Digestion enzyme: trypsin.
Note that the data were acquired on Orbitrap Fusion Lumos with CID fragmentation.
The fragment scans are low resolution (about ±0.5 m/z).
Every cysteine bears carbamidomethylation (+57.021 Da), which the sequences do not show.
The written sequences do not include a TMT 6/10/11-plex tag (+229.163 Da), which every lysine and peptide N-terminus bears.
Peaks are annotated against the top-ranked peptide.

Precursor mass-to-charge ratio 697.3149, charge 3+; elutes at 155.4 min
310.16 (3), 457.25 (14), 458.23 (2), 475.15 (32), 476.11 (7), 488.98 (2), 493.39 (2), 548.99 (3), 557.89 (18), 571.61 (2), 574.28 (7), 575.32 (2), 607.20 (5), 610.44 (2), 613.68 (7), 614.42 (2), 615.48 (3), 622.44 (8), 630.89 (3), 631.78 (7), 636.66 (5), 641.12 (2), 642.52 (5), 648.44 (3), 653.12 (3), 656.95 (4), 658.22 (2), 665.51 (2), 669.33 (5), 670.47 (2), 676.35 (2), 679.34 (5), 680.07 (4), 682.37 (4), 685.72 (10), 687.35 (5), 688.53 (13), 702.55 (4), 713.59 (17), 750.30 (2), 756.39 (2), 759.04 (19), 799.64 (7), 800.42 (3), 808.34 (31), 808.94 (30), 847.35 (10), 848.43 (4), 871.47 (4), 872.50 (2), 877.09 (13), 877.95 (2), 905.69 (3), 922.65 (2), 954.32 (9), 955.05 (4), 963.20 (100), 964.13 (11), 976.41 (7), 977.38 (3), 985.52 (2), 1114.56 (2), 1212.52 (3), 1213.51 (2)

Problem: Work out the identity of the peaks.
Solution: 457.25: b2 | 458.23: b2 isotope | 475.15: y4 | 476.11: y4 isotope | 557.89: b8^2 | 574.28: y5 | 575.32: y5 isotope | 610.44: y10^2 | 622.44: b9^2 | 687.35: y6 | 756.39: b5 | 759.04: b11^2 | 808.34: b12^2 | 847.35: y7 | 848.43: y7 isotope | 871.47: b6 | 872.50: b6 isotope | 877.09: b13^2 | 954.32: b15-H2O^2 or b15-NH3^2 | 963.20: b15^2 | 976.41: y8 | 977.38: y8 isotope | 985.52: b7 | 1114.56: b8

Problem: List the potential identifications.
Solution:
  NLPDSDNEECLVHGDF (0.99)

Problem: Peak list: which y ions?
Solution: y4, y5, y6, y7, y8 and y10.

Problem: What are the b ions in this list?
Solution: b2, b5, b6, b7, b8, b9, b11, b12, b13 and b15.

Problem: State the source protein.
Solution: Acyl-CoA dehydrogenase family member 11 (Acad11, B3DMA2), residues 206 to 221.